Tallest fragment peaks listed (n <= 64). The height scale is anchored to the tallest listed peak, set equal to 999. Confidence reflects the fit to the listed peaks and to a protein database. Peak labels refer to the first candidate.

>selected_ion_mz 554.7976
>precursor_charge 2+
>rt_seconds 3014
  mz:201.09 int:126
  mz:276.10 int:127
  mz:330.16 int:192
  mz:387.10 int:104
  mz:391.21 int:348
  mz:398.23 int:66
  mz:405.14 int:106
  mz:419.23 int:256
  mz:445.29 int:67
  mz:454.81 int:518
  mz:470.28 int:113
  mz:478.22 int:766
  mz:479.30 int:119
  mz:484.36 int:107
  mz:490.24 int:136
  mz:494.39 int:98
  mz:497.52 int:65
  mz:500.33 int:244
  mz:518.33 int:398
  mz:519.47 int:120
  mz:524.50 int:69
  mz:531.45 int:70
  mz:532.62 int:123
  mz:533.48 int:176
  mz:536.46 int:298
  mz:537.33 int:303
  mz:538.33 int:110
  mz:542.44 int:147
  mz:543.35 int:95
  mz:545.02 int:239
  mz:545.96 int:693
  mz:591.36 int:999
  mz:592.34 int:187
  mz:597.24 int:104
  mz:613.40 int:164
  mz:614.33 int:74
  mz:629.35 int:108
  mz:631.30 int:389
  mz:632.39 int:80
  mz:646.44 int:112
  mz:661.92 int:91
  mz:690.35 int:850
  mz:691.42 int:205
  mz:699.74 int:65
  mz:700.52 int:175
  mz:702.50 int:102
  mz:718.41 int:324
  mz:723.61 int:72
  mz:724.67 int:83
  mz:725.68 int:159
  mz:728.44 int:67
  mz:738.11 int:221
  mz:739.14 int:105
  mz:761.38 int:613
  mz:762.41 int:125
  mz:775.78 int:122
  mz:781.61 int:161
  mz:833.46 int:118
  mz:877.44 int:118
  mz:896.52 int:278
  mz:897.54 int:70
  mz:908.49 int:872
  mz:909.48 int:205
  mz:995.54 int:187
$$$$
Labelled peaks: 201.09 b2, 276.10 y2, 330.16 b3-H2O, 391.21 y3, 419.23 b4, 454.81 y8^2, 478.22 y4, 479.30 y4 M+1, 500.33 b5-H2O, 518.33 b5, 519.47 b5 M+1, 545.96 p-H2O^2, 591.36 y5, 592.34 y5 M+1, 613.40 b6-H2O, 614.33 b6-H2O M+1, 631.30 b6, 632.39 b6 M+1, 690.35 y6, 691.42 y6 M+1, 718.41 b7, 761.38 y7, 762.41 y7 M+1, 833.46 b8, 908.49 y8, 909.48 y8 M+1, 995.54 y9
Top candidate: LSFAVLSDEK
Probability correct: 99%
Mods: none
Chemical formula: C50H81N11O17
Precursor error: -0.5 ppm
Bonds covered: 8 of 9
Order taken from the database: E9-K10

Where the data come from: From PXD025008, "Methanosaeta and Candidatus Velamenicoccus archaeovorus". Sample conditions: run type: fraction series; organism: Methanosaeta and Candidatus Velamenicoccus archaeovorus (enrichment culture); material: cells; medium: methanogenic medium with limonene as carbon source; fraction: gel slice 10. Digestion was done with trypsin. Spectra were acquired by CID fragmentation; the instrument was LTQ Orbitrap Velos. Fragment m/z values are accurate only to about 0.5.